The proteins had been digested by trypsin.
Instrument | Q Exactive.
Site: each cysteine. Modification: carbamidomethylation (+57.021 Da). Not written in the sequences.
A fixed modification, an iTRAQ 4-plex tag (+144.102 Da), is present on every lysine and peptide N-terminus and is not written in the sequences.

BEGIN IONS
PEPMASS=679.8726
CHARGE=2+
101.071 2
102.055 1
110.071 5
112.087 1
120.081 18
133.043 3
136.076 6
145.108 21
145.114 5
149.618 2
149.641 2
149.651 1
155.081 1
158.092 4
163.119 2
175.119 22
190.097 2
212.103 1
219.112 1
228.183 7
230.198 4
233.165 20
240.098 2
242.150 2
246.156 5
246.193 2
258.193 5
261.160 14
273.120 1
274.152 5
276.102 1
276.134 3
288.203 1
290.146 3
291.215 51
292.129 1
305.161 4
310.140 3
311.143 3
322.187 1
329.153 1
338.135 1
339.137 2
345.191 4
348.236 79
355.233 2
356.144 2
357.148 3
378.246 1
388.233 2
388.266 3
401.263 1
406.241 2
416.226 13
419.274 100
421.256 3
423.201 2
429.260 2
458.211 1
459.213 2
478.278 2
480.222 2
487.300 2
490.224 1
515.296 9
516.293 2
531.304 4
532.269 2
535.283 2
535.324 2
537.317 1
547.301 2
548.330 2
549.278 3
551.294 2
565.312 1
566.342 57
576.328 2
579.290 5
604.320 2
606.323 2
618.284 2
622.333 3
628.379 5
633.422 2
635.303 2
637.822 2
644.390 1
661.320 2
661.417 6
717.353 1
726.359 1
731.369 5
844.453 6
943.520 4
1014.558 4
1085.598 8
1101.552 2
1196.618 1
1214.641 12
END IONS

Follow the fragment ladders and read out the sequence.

Converting the precursor at m/z 679.8726 (2+) to neutral mass gives 1357.731 Da.

y series read C-terminus first; origin at water plus a proton (19.018):
y1 175.119: +156.101 = R
y2 290.146: +115.027 = D
y4 490.224: +200.078 = a gap that may be A + E (this step gives no order)
y5 618.284: +128.060 = Q
y6 731.369: +113.085 = L/I
y7 844.453: +113.084 = L/I
y8 943.520: +99.067 = V
y9 1014.558: +71.038 = A
y10 1085.598: +71.040 = A
From: last y ion; to: whole peptide (MH+); difference: 273.14 = E with the terminal +144.10

Starting from a proton (1.007), the b series reads from the N-terminus:
b1 274.152: +273.145 = E with the terminal +144.10
b2 345.191: +71.039 = A
b3 416.226: +71.035 = A
b4 515.296: +99.070 = V
b5 628.379: +113.083 = L/I

Combined: EAAVLLQ[200.078 Da]DR. These steps give only the mass of each gap. L = Leu or Ile.

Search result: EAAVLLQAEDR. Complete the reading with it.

Gap 200.078 -> AE (200.080)
Total: 1357.732 Da calculated, 1357.731 Da from the precursor.

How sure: 0.99
Fragment matches: 101.071 imm(Q); 102.055 imm(E); 112.087 imm(R-NH3); 145.108 cleaved tag; 158.092 y1-NH3; 175.119 y1; 246.156 a1; 273.120 y2-NH3; 274.152 b1; 290.146 y2; 345.191 b2; 388.233 a3; 416.226 b3; 487.300 a4; 490.224 y4; 515.296 b4; 618.284 y5; 628.379 b5; 731.369 y6; 844.453 y7; 943.520 y8; 1014.558 y9; 1085.598 y10